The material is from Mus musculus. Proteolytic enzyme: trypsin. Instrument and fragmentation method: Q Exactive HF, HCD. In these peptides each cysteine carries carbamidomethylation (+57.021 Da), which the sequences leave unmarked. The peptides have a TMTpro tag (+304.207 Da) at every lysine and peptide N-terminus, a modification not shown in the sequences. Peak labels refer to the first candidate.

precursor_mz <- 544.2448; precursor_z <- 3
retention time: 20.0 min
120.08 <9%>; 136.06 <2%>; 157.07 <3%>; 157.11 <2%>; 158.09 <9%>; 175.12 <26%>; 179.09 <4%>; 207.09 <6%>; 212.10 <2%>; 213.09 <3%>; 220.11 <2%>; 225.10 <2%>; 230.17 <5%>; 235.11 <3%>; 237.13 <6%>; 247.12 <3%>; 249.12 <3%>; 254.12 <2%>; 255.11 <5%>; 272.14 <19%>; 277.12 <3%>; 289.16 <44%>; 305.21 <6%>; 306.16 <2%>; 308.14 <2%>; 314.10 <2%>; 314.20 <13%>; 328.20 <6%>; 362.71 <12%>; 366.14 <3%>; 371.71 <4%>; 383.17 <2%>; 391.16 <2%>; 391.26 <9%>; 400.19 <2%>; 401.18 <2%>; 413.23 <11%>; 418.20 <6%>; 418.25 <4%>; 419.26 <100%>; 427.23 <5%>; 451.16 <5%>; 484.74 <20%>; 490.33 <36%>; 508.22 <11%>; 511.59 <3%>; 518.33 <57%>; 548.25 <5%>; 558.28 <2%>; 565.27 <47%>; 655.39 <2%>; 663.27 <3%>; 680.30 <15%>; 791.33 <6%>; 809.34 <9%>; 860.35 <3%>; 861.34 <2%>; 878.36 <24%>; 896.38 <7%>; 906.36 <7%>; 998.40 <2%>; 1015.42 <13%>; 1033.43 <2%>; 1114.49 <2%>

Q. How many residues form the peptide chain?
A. Residues: 10.

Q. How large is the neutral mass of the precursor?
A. Multiplying (m/z − 1.00728) by 3 gives a neutral mass of 1629.713 Da.

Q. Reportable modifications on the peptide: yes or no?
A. Yes, report phosphorylation on S4.

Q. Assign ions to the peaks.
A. y1+ +R (175.12) | y2+ +N (289.16) | y3+ +E (418.20) | y4+ +F (565.27) | y5+ +D (680.30) | y6+ +E (809.34) | b1+ +N (419.26) | b2+ +V (518.33) | b3+ +H (655.39) | b3++ (328.20) | y1-H2O+ (157.11) | y1-NH3+ (158.09) | y2-NH3+ (272.14) | y3-H2O+ (400.19) | y3-NH3+ (401.18) | y4-NH3+ (548.25) | y5-NH3+ (663.27) | y6-H2O+ (791.33) | y7-H3PO4+ (878.36) | y8-H3PO4+ (1015.42) | y8-H3PO4++ (508.22) | y9-H3PO4+ (1114.49) | b4-H3PO4++ (362.71) | b5-H3PO4++ (427.23) | b6-H3PO4++ (484.74) | b7-H3PO4++ (558.28) | a1+ (391.26) | a2+ (490.33) | prec-H3PO4+++ (511.59) | internal VH (237.13) | internal FE-CO (249.12) | internal FE (277.12) | internal FEN (391.16) | imm. F (120.08) | tag ion (305.21)

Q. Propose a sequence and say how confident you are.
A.
#1 NVHS[Phospho]EDFENR, secure, 99%

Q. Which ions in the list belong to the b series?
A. b1, b2 and b3.

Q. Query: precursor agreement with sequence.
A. By calculation the m/z is 544.2442, which means an error of +1.0 ppm.

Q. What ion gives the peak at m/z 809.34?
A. The signal at m/z 809.34 is annotated y6+: the last 6 residues (EDFENR), charge 1+.